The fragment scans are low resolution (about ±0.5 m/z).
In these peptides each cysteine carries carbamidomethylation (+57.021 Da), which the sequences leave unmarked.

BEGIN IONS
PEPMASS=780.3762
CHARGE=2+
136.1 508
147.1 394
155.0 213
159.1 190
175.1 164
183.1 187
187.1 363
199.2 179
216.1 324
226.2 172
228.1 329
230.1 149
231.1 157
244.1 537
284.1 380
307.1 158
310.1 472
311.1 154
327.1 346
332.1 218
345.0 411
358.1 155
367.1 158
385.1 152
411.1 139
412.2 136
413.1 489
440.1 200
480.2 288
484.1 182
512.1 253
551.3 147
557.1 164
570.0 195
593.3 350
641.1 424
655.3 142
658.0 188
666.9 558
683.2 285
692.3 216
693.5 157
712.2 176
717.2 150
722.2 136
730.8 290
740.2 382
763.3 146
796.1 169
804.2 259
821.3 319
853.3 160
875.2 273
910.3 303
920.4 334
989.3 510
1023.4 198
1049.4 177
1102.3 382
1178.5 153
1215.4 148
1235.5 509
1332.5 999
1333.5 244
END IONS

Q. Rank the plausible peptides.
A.
  GWTLLNASCHICK: near certain

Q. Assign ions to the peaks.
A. 147.1 y1; 307.1 y2; 557.1 y4; 717.2 y5; 804.2 y6; 875.2 y7; 989.3 y8; 1102.3 y9; 1215.4 y10; 244.1 b2; 345.0 b3; 226.2 b2-H2O; 327.1 b3-H2O; 440.1 b4-H2O; 1235.5 b11-H2O; 216.1 a2; 159.1 immonium W